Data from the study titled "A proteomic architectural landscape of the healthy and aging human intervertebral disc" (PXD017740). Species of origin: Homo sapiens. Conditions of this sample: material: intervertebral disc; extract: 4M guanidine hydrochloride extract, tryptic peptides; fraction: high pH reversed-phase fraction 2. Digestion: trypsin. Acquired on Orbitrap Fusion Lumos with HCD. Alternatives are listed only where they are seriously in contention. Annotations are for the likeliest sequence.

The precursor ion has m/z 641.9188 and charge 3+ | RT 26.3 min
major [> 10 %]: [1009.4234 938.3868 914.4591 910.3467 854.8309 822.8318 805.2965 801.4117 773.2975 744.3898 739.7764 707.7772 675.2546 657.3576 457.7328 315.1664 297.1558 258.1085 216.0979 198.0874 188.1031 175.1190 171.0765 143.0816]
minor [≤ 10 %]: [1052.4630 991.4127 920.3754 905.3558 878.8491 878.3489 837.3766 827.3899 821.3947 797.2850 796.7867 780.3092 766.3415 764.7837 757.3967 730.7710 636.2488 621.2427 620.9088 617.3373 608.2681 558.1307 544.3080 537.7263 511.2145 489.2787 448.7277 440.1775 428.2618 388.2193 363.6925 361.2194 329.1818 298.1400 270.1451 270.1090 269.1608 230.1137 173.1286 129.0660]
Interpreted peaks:
* 805.2965 = y(13)^2
* 773.2975 = y(13)-CH4SO^2
* 854.8309 = y(14)^2
* 822.8318 = y(14)-CH4SO^2
* 739.7764 = y(12)^2
* 216.0979 = b(2)
* 188.1031 = a(2)
* 707.7772 = y(12)-CH4SO^2
* 297.1558 = b(3)-H2O
* 675.2546 = y(11)^2
* 198.0874 = b(2)-H2O
* 315.1664 = b(3)
* 175.1190 = y(1)
* 617.3373 = y(5)
* 730.7710 = y(12)-H2O^2
* 361.2194 = y(3)
* 821.3947 = y(7)
* 489.2787 = y(4)
* 636.2488 = precursor-NH3^3
* 905.3558 = y(15)^2
* 797.2850 = y(13)-NH3^2+i
* 1052.4630 = y(9)
* 298.1400 = b(3)-NH3
* 558.1307 = int(MEC[+57.0215]D[+21.9819])
* 796.7867 = y(13)-NH3^2
* 757.3967 = y(7)-CH4SO
Assignment: NTVMEC[+57.0215]DAC[+57.0215]GM[+15.9949]QQSVR with a sodium ion in place of a proton (+21.982 Da); the site is not settled (very likely)
From protein: Cartilage oligomeric matrix protein (COMP, P49747) | Measured neutral mass: 1922.735 Da